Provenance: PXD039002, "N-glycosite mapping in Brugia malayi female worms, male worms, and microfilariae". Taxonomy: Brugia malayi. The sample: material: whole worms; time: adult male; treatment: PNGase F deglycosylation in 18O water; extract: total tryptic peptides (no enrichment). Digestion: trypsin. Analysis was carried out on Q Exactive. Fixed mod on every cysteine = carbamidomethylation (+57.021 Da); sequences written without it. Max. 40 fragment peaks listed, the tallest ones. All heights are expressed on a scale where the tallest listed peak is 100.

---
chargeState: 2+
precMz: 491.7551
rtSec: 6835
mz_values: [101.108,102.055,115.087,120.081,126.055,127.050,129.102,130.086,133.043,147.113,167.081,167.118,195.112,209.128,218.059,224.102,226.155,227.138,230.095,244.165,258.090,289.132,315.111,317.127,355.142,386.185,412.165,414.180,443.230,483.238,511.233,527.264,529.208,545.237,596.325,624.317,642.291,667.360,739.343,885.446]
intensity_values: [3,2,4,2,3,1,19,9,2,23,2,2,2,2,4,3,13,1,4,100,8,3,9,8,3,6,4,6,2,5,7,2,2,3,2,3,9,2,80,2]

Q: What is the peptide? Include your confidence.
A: PPCGVLDPK [0.99]

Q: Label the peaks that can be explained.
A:
- 101.11: imm. K
- 129.10: y1-H2O
- 130.09: y1-NH3
- 133.04: imm. C(cam)
- 147.11: y1
- 167.12: a2
- 195.11: b2
- 218.06: int CG
- 226.16: y2-H2O
- 227.14: y2-NH3
- 230.10: int PC-CO
- 244.17: y2
- 258.09: int PC
- 315.11: int PCG
- 317.13: int CGV
- 355.14: b3
- 386.19: y7-NH3++
- 412.17: b4
- 414.18: int PCGV
- 443.23: y8++
- 483.24: parent-NH3++
- 511.23: b5
- 527.26: int PCGVL
- 596.33: a6
- 624.32: b6
- 642.29: int PCGVLD
- 739.34: b7
- 885.45: y8

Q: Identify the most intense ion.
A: m/z 244.165 is assigned as y2, that is, the last 2 residues (PK), charge 1+.

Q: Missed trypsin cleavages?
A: No missed cleavages.

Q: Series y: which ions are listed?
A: y1, y2 and y8.